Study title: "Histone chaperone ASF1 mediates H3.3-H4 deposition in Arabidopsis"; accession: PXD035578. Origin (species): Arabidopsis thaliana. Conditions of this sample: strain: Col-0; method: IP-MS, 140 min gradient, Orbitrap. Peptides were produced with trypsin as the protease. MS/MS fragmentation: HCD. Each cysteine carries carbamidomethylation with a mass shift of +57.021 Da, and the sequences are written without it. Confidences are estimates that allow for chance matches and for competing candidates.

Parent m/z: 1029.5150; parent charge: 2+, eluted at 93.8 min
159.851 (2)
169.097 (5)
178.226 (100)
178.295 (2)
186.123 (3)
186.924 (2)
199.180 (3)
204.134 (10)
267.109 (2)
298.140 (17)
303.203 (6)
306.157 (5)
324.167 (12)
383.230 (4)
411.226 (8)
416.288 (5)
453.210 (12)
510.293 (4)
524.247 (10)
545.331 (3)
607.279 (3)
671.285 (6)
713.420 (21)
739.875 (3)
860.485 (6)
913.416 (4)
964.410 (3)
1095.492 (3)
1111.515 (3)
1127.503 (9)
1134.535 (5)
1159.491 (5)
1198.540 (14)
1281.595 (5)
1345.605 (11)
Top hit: SVHEAM[Oxidation]LEDVAFPAEIVGK [confident]
PTMs: oxidation on M6
Molecular formula: C91H144N22O30S
Calculated mass: 2057.0139 Da
Precursor mass error: +0.7 ppm
Matched intensity: 54%
Bond coverage: 12 of 18
Cleavage: one end was not made by the enzyme
Ion assignments:
159.851 (2) (n/a)
169.097 (5) (b2-H2O)
178.226 (100) (n/a)
178.295 (2) (n/a)
186.123 (3) (y2-H2O)
186.924 (2) (n/a)
199.180 (3) (n/a)
204.134 (10) (y2)
267.109 (2) (internal-HE)
298.140 (17) (internal-PAE)
303.203 (6) (y3)
306.157 (5) (b3-H2O)
324.167 (12) (b3)
383.230 (4) (n/a)
411.226 (8) (internal-PAEI)
416.288 (5) (y4)
453.210 (12) (b4)
510.293 (4) (internal-PAEIV)
524.247 (10) (b5)
545.331 (3) (y5)
607.279 (3) (n/a)
671.285 (6) (b6)
713.420 (21) (y7)
739.875 (3) (n/a)
860.485 (6) (y8)
913.416 (4) (b8)
964.410 (3) (n/a)
1095.492 (3) (n/a)
1111.515 (3) (n/a)
1127.503 (9) (b10)
1134.535 (5) (n/a)
1159.491 (5) (n/a)
1198.540 (14) (b11)
1281.595 (5) (n/a)
1345.605 (11) (b12)